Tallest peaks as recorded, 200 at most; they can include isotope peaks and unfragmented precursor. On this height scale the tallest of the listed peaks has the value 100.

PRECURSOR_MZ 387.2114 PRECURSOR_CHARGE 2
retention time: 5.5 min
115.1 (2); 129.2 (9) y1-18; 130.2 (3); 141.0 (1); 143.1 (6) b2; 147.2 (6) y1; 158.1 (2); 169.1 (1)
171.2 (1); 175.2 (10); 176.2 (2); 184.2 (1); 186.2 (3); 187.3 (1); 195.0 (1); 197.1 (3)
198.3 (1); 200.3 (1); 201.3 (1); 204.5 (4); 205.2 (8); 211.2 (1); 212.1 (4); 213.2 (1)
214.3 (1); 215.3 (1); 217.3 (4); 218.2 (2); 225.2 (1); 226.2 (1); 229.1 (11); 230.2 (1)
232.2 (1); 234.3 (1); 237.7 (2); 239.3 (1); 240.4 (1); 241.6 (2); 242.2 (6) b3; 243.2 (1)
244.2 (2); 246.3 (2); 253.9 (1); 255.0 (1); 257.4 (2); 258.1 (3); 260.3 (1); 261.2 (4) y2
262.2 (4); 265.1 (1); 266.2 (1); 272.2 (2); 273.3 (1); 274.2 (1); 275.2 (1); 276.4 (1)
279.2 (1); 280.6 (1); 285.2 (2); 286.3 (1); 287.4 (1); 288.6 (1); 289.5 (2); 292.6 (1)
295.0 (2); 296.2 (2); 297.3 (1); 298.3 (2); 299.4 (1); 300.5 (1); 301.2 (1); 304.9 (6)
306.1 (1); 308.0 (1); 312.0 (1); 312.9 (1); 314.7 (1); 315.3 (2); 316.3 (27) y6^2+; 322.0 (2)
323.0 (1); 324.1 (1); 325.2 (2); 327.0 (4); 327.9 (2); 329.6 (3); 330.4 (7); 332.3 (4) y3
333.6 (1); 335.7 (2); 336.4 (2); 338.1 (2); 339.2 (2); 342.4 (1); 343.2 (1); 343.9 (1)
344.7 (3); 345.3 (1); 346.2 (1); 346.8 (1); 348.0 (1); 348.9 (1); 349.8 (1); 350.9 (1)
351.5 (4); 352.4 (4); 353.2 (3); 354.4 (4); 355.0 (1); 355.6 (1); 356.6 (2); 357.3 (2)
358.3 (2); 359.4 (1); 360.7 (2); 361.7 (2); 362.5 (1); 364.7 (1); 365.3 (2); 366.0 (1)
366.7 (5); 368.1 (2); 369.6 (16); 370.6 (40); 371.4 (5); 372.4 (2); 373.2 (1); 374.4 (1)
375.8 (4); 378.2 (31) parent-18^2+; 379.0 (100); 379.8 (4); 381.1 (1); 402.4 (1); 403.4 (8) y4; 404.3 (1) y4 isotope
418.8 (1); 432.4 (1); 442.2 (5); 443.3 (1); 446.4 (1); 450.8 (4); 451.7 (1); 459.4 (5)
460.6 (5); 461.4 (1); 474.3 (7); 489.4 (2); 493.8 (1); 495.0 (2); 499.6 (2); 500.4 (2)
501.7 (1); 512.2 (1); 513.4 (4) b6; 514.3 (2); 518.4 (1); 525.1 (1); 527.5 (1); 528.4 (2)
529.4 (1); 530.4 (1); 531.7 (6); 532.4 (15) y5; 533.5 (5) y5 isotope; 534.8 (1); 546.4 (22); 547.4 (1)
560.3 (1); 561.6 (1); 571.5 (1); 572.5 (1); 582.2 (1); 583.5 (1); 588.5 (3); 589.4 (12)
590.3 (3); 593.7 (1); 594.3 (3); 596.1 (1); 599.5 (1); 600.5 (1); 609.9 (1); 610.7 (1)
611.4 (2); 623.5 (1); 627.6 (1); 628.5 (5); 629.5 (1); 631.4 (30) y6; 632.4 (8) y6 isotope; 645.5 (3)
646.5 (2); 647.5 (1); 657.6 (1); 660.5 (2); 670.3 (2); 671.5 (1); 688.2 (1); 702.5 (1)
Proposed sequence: AAVEAANK
Reliability: confident, 99%
Competing matches: none
Mods: none
Monoisotopic mass: 772.4079 Da
Bonds covered: 6 of 7
Neutral mass: 772.408 Da
Residues the ladder does not order: none

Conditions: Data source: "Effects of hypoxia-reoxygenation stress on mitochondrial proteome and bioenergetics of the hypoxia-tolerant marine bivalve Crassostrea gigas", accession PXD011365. Organism of origin: Magallana gigas. Proteolytic enzyme: trypsin. Fragmentation was done with CID. Fragment tolerance: 0.5 m/z.